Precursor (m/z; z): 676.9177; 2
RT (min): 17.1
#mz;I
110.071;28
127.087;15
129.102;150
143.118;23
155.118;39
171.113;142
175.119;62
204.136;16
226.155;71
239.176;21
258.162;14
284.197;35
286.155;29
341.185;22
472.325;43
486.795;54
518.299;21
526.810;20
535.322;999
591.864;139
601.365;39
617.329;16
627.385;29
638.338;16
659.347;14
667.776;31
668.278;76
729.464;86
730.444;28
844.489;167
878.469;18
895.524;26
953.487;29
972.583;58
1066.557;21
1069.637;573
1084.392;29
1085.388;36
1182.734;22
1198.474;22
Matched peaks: 175.119 is y1+ +R | 472.325 is y4+ +ALI | 601.365 is y5+ +E | 729.464 is y6+ +K | 844.489 is y7+ +D | 972.583 is y8+ +K | 486.795 is y8++ | 1069.637 is y9+ +P | 535.322 is y9++ | 591.864 is y10++ +I | 627.385 is y11++ +A | 171.113 is b2+ +VA | 284.197 is b3+ +I | 526.810 is y9-NH3++ | 143.118 is a2+ | 226.155 is internal PK | 341.185 is internal PKD
Possible sequences: {"VAIPKDKEALIR": "99%"}
Elemental formula: C61H109N17O17 | Calculated monoisotopic mass: 1351.8187 Da | Share of listed intensity explained: 78% | Protein: Uncharacterized protein (Amuc_2141, B2UPS1) | Position in protein: 44-55 | Taxon: Akkermansia muciniphila

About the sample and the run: Taxonomy: Akkermansia muciniphila ATCC BAA-835. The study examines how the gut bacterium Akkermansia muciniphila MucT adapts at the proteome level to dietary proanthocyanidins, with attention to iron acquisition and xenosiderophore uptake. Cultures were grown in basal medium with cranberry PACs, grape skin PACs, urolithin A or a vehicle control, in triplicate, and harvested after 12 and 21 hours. Sample details: strain: MucT (ATCC BAA-835); material: cells; medium: basal medium; treatment: vehicle control; time: 21 h. The digest was prepared with trypsin. These are HCD spectra acquired on Orbitrap Exploris 480.